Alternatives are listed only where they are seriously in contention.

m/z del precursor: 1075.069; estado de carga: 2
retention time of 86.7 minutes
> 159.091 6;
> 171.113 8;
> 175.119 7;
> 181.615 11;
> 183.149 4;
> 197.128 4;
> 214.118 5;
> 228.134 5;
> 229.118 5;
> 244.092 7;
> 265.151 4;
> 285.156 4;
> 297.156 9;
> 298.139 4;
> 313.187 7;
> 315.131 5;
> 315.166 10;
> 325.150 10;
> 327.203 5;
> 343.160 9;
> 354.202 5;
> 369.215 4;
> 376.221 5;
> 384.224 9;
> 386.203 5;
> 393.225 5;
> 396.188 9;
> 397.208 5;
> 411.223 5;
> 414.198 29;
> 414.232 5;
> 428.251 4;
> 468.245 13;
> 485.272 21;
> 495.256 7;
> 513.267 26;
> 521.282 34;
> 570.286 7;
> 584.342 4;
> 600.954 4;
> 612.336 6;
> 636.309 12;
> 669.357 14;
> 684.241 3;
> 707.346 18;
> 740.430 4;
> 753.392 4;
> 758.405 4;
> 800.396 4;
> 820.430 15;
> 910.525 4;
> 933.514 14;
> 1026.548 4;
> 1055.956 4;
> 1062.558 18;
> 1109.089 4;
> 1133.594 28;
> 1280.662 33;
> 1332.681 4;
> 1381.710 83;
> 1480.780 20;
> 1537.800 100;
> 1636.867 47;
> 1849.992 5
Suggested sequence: AVEGGVVGVTFAEIIADQFAR (0.99)
Modifications: none
Elemental formula: C97H153N25O30
Backbone bonds with an ion: 17 of 20
Species: Drosophila melanogaster
Fragment ions:
| m/z | ion |
|---|---|
| 171.113 | b2 |
| 175.119 | y1 |
| 214.118 | internal GGV |
| 229.118 | internal VE |
| 244.092 | internal DQ |
| 313.187 | internal GGVV |
| 315.131 | internal ADQ |
| 343.160 | internal VEGG |
| 386.203 | a5 |
| 393.225 | y3 |
| 396.188 | b5-H2O |
| 414.198 | b5 |
| 485.272 | a6 |
| 495.256 | b6-H2O |
| 513.267 | b6 |
| 521.282 | y4 |
| 584.342 | a7 |
| 612.336 | b7 |
| 636.309 | y5 |
| 669.357 | b8 |
| 707.346 | y6 |
| 820.430 | y7 |
| 933.514 | y8 |
| 1062.558 | y9 |
| 1133.594 | y10 |
| 1280.662 | y11 |
| 1381.710 | y12 |
| 1480.780 | y13 |
| 1537.800 | y14 |
| 1636.867 | y15 |
| 1849.992 | y18 |

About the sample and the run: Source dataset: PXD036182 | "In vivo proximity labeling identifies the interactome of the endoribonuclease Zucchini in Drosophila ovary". Sampled organism(s): Drosophila melanogaster. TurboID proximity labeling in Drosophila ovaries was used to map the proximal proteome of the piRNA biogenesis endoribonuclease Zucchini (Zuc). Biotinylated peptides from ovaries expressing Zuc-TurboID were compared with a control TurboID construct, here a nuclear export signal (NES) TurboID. Experimental condition: material: ovary; genotype: transgenic Zucchini-TurboID; treatment: bait: Zucchini-TurboID; extract: streptavidin-enriched biotinylated peptides. Proteins were proteolysed with trypsin. The measurements used Orbitrap Eclipse as the mass spectrometer and HCD for fragmentation.